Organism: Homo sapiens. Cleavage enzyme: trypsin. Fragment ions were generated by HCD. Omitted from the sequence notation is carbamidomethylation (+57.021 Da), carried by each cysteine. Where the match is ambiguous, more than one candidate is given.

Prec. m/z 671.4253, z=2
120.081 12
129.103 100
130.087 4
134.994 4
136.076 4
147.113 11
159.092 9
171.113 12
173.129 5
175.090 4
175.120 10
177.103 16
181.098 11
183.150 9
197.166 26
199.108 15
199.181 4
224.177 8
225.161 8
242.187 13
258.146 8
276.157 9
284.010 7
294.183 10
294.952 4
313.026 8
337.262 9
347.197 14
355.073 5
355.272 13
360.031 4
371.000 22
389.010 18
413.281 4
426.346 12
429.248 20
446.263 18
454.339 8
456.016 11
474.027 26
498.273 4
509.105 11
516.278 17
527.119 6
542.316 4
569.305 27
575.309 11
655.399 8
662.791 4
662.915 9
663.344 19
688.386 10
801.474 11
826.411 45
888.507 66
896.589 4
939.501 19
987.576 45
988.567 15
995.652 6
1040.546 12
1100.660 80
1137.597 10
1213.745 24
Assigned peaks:
147.11  y1 +K
276.16  y2 +Q[Deamidated]
347.20  y3 +A
446.26  y4 +V
575.31  y5 +E
688.39  y6 +I
801.47  y7 +L
888.51  y8 +S
987.58  y9 +V
1100.66  y10 +L
1213.75  y11 +I
242.19  b2 +KI
355.27  b3 +L
454.34  b4 +V
896.59  b8
995.65  b9 +V
129.10  y1-H2O
130.09  y1-NH3
258.15  y2-H2O
542.32  y10-NH3(2+)
224.18  b2-H2O
225.16  b2-NH3
337.26  b3-H2O
426.35  a4
662.92  precursor-NH3(2+)
413.28  int ILVS
Best candidate: KILVSLIEVAQ[Deamidated]K
P(correct): 99%
PTMs: deamidation on Q11; Mass error: +6.1 ppm; Intensity explained: 52%; Cleavages seen: 11 of 11; Source protein: Ubiquitin-associated domain-containing protein 1 (UBAC1, Q9BSL1); Position in protein: 154-165; Organism: Homo sapiens; Precursor neutral mass: 1340.836 Da; Order taken from the database: none